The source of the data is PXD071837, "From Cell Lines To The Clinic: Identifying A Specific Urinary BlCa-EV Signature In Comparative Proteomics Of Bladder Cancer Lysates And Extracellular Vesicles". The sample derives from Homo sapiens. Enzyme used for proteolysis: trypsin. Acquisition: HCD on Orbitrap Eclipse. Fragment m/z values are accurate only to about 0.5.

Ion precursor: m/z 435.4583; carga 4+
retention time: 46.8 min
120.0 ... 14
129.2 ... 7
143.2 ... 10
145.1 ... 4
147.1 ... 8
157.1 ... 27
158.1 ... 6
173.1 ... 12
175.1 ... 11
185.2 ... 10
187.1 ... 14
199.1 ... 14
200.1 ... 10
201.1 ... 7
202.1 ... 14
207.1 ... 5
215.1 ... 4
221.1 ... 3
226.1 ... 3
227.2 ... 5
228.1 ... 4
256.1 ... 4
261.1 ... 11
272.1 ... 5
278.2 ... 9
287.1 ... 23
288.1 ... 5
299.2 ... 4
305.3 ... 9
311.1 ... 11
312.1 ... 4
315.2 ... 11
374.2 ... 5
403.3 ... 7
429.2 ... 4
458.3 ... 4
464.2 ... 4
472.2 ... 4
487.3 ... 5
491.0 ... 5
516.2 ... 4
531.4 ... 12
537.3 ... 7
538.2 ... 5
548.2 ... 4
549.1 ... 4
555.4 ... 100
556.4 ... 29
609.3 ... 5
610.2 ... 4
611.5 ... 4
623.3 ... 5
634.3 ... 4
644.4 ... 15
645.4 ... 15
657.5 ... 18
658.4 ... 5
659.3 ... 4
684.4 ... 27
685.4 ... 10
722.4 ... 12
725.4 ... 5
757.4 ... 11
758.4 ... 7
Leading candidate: SLNITDNC(+57.02)VIHC(+57.02)HR
Confidence in the match: almost certain
PTMs: carbamidomethylation on C8 and carbamidomethylation on C12; Chemical formula: C70H115N25O23S2; Calculated mass: 1737.8039 Da; Precursor error: +0.1 ppm; Intensity explained: 16%; Backbone bonds with an ion: 6 of 13; Protein: Transmembrane and ubiquitin-like domain-containing protein 2 (TMUB2, Q71RG4); Residues: 229-242; Species: Homo sapiens; Measured neutral mass: 1737.804 Da; Stretches of unproven order: S1-N3, I4-D6, N7-V9, C12-H13
Labelled peaks:
  173.1 a2
  175.1 y1
  287.1 a3
  305.3 y4 2+
  315.2 b3
  472.2 y3
  609.3 y4
  634.3 b11 2+
  644.4 b6
  722.4 y5